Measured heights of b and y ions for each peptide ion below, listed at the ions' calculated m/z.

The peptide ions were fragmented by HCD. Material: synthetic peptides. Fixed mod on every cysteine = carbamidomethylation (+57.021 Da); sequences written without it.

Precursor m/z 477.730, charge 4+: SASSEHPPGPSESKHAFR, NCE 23
159.076 13 b2
265.645 2 y4^2
373.209 2 y6^2
437.226 6 y12^3
482.913 2 y13^3
525.927 2 y14^3
530.283 2 y4
554.938 7 y15^3
578.601 3 b17^3
583.948 100 y16^3
606.810 3 y11^2
607.627 8 y17^3
655.336 11 y12^2

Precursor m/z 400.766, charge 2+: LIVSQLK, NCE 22
147.113 2 y1
227.175 28 b2
260.197 2 y2
326.244 1 b3
344.224 1 y6^2
475.287 11 y4
574.356 100 y5
687.440 11 y6

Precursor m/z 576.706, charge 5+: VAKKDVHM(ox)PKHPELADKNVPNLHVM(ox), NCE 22
166.053 43 y1
363.684 29 y6^2
531.608 100 y14^3
542.330 29 b5
644.353 29 b11^2
726.360 43 y6

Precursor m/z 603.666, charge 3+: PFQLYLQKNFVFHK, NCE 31
147.113 53 y1
245.128 71 b2
284.172 52 y2
373.187 83 b3
396.214 3 y6^2
431.240 45 y3
460.261 18 y7^2
486.271 45 b4
524.290 14 y8^2
530.309 23 y4
566.811 6 b9^2
580.832 20 y9^2
640.345 5 b10^2
649.334 52 b5
662.364 41 y10^2
677.377 32 y5
718.906 56 y11^2
762.419 20 b6
763.414 5 b12^2
782.935 82 y12^2
791.420 79 y6
856.470 100 y13^2
890.477 14 b7
919.515 53 y7
1047.573 23 y8
1160.657 18 y9
1323.721 15 y10
1436.805 6 y11

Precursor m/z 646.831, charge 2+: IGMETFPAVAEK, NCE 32
147.113 8 y1
171.113 17 b2
276.155 5 y2
302.153 9 b3
307.679 3 y6^2
347.193 24 y3
381.213 1 y7^2
431.196 6 b4
446.261 12 y4
517.298 5 y5
532.244 2 b5
614.351 100 y6
679.312 1 b6
761.419 38 y7
862.467 58 y8
991.509 38 y9
1122.550 8 y10
1179.571 36 y11

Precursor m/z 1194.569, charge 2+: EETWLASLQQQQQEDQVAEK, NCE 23
276.155 20 y2
347.193 87 y3
446.261 20 y4
546.219 13 b4
574.320 13 y5
659.304 27 b5
689.346 20 y6
730.341 33 b6
817.373 13 b7
818.389 27 y7
930.457 13 b8
946.448 20 y8
1058.515 20 b9
1074.506 20 y9
1186.574 100 b10
1202.565 20 y10
1314.632 13 b11
1330.623 20 y11
1442.691 13 b12
1458.682 13 y12
1571.766 7 y13

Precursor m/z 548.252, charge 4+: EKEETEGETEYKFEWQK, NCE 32
147.113 49 y1
258.145 27 b2
275.171 14 y2
387.187 7 b3
420.208 4 y9^3
433.232 11 y6^2
461.251 32 y3
514.764 46 y7^2
516.230 9 b4
579.285 21 y8^2
590.293 23 y4
617.278 9 b5
629.809 91 y9^2
687.653 4 y16^3
694.330 7 y10^2
722.841 100 y11^2
737.362 46 y5
787.362 19 y12^2
865.457 24 y6
1028.520 24 y7
1157.563 8 y8
1258.610 6 y9

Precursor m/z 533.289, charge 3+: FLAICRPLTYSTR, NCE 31
175.119 2 y1
261.160 9 b2
332.197 3 b3
497.277 1 y8^2
577.293 12 y9^2
633.835 16 y10^2
669.353 100 y11^2
725.895 13 y12^2
837.446 3 y7

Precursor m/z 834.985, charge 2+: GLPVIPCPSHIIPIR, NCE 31
171.113 1 b2
175.119 4 y1
268.166 14 b3
367.234 20 b4
385.256 7 y3
466.787 3 y8^2
480.318 5 b5
498.340 3 y4
546.803 3 y9^2
595.329 21 y10^2
611.424 2 y5
651.871 7 y11^2
748.483 2 y6
749.932 7 y13^2
932.568 15 y8
1092.598 4 y9
1171.629 2 b11
1189.651 100 y10
1284.713 1 b12
1302.735 8 y11
1401.803 2 y12
1498.856 2 y13

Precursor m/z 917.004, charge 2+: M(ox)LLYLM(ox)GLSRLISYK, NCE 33
147.113 26 y1
261.127 70 b2
310.176 26 y2
374.211 100 b3
397.208 60 y3
510.292 11 y4
537.274 18 b4
605.820 17 b10^2
648.871 14 y11^2
650.358 6 b5
662.362 6 b11^2
730.403 14 y12^2
779.477 8 y6
786.945 25 y13^2
866.509 21 y7
979.594 6 y8
1036.615 43 y9
1183.650 38 y10
1296.734 31 y11
1436.800 11 b12
1459.798 41 y12
1523.832 6 b13
1572.882 15 y13

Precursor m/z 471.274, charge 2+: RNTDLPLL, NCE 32
132.102 11 y1
244.117 2 b4^2
245.186 2 y2
300.659 2 b5^2
342.239 7 y3
349.185 3 b6^2
487.226 43 b4
600.310 100 b5
810.447 19 b7

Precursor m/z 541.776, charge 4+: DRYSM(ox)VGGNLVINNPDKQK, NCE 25
147.113 11 y1
335.137 22 b5^2
478.762 22 y8^2
522.231 11 b4
528.296 56 y9^2
555.256 11 b10^2
584.838 11 y10^2
669.266 56 b5
670.370 56 y12^2
698.881 100 y13^2
748.415 33 y14^2

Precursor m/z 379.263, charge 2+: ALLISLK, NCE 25
147.113 5 y1
185.128 35 b2
260.197 6 y2
287.202 4 y5^2
298.213 5 b3
343.744 4 y6^2
347.229 24 y3
460.313 31 y4
573.397 100 y5
686.481 7 y6